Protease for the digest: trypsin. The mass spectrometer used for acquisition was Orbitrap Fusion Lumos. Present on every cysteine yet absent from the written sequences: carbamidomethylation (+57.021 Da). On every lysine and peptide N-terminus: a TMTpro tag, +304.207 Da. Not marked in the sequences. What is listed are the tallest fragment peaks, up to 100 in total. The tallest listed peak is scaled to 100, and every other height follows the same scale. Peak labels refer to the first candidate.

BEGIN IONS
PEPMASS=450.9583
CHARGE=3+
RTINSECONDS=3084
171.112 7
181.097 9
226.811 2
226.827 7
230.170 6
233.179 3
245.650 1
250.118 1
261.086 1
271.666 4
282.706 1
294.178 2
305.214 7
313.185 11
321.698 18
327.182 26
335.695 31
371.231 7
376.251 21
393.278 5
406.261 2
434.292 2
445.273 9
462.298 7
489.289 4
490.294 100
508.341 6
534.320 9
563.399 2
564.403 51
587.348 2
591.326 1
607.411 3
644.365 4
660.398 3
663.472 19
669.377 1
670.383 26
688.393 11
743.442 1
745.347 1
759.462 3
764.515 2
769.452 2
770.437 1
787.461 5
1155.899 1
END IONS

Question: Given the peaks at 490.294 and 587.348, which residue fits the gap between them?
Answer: The distance between the peaks is 97.054, which fits the residue mass of proline (P), 97.053.

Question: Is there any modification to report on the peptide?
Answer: No modification to report.

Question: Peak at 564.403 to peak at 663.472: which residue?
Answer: The interval measures 99.069 and matches valine (V), residue mass 99.068.

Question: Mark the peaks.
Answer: 564.403: y2 +IK; 282.706: y2(2+); 663.472: y3 +V; 764.515: y4 +T; 376.251: b1 +A; 490.294: b2 +N; 587.348: b3 +P; 688.393: b4 +T; 787.461: b5 +V; 434.292: y1-17; 670.383: b4-18; 769.452: b5-18; 770.437: b5-17; 462.298: a2; 660.398: a4; 759.462: a5; 305.214: intact tag

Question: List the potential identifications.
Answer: ANPTVIK
Confidence in the match: 99%

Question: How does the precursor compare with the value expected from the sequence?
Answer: The m/z should be 450.9582 in theory, so the error is +0.2 ppm.

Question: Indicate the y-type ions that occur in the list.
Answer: y2, y3 and y4.